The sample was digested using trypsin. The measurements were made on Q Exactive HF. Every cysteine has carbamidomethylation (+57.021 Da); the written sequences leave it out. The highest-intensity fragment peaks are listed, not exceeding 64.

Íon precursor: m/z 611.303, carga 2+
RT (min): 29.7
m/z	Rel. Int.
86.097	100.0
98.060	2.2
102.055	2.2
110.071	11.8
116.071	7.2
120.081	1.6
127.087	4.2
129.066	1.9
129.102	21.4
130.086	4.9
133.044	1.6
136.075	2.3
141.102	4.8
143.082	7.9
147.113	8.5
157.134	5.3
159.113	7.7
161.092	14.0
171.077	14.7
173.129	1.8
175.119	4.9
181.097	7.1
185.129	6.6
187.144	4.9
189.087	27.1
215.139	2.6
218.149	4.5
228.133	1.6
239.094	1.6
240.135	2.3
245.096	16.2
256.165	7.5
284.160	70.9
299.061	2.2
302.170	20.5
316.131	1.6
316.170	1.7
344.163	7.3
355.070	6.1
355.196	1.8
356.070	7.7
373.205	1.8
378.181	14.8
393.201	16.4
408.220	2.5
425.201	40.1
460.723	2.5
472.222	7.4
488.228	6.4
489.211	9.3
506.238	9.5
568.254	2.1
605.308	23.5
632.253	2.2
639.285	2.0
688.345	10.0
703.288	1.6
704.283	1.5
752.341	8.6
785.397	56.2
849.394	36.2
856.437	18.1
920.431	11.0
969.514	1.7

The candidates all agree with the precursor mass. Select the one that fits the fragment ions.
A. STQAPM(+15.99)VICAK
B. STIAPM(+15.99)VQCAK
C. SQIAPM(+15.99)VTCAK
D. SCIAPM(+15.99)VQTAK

STIAPM(+15.99)VQCAK, choice B. In terms of matched b and y ions, the counts are 4 for A, 13 for B, 3 for C and 2 for D.

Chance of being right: 99%
What each peak is: Imm-L/I at 86.097, b3-H2O at 284.160, y7-CH4SO at 785.397, y7²⁺ at 425.201, y7 at 849.394, b2 at 189.087, y5 at 605.308, y1-H2O at 129.102, b3 at 302.170, y8-CH4SO at 856.437, y7-CH4SO²⁺ at 393.201, int. PM(+15.99) at 245.096, y3 at 378.181, b2-H2O at 171.077, a2 at 161.092, y8 at 920.431, y6-CH4SO at 688.345, y4 at 506.238, y4-NH3 at 489.211, y6 at 752.341, y1 at 147.113, int. PM(+15.99)VQ at 472.222, int. PM(+15.99)V at 344.163, int. IA at 185.129, y4-H2O at 488.228, int. IA-CO at 157.134, int. TI-CO at 187.144, y1-NH3 at 130.086, y2 at 218.149, int. TI at 215.139, y8²⁺ at 460.723, int. PM(+15.99)VQC at 632.253, b4-H2O at 355.196, b4 at 373.205, y9-CH4SO at 969.514, int. PM(+15.99)VQCA at 703.288, int. VQ at 228.133, int. APM(+15.99) at 316.131, Imm-C(cam) at 133.044